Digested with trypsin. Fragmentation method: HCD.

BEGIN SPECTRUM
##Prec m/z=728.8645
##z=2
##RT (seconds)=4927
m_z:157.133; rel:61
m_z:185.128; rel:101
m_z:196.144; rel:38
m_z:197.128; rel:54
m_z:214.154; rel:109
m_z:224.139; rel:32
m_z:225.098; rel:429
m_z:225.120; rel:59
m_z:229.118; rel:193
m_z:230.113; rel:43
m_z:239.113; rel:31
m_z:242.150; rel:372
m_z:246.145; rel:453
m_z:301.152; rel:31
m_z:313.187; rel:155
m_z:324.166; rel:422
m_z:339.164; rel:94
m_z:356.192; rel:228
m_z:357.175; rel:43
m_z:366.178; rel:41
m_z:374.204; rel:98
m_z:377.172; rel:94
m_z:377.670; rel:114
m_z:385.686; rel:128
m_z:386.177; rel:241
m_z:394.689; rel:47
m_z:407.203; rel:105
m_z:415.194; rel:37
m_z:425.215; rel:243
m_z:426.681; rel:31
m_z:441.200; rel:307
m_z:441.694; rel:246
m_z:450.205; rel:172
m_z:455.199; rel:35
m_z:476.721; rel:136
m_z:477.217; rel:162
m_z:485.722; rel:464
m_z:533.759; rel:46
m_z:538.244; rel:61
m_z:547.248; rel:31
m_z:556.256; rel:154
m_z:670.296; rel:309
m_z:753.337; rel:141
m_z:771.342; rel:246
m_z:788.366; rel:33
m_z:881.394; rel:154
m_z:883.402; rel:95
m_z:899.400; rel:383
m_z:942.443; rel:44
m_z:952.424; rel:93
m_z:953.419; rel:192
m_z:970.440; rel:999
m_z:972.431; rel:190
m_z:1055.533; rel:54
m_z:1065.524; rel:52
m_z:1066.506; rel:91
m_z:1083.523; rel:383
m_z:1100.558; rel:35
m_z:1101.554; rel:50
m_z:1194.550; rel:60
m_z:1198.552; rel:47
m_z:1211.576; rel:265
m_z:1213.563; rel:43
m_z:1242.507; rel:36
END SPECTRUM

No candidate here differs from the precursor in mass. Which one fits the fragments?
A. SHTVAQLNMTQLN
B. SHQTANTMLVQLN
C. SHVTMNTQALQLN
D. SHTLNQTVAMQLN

Selected: C, SHVTMNTQALQLN. Counting the matched b and y ions gives 6 for A, 5 for B, 15 for C and 5 for D.

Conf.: 0.99
Fragment annotation:
157.133	int(AL-CO)
185.128	int(AL)
214.154	int(LQ-CO)
225.098	b2
229.118	y2-NH3
230.113	int(TQ)
242.150	int(LQ)
246.145	y2
301.152	int(TQA)
313.187	int(QAL)
324.166	b3
356.192	y3-H2O
357.175	y3-NH3
374.204	y3
377.172	b7-H2O++
386.177	b7++
407.203	b4-H2O
415.194	int(NTQA)
425.215	b4
441.200	b8-H2O++
441.694	b8-NH3++
450.205	b8++
476.721	b9-H2O++
477.217	b9-NH3++
485.722	b9++
533.759	b10-NH3++
538.244	b5-H2O
556.256	b5
670.296	b6
753.337	b7-H2O
771.342	b7
881.394	b8-H2O
899.400	b8
942.443	a9
952.424	b9-H2O
953.419	b9-NH3
970.440	b9
1055.533	a10
1065.524	b10-H2O
1066.506	b10-NH3
1083.523	b10
1194.550	b11-NH3
1211.576	b11